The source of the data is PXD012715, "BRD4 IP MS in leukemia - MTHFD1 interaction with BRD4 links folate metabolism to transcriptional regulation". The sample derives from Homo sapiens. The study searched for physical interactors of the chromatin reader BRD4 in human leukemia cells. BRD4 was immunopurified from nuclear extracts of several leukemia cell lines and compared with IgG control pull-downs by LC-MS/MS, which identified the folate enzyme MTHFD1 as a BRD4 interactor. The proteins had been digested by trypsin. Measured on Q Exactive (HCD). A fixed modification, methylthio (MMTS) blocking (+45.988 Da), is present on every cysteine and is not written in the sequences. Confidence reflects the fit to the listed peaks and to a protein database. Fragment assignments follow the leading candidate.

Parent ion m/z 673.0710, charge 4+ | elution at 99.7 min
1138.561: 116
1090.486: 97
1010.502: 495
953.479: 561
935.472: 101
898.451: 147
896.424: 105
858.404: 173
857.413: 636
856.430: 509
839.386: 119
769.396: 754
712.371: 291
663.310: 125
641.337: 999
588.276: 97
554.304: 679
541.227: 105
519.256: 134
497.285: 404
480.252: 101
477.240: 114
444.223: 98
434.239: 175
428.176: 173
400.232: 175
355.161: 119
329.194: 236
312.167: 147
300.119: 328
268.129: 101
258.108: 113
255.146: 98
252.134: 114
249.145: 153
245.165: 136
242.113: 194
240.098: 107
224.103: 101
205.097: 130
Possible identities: none found
Neutral mass: 2688.255 Da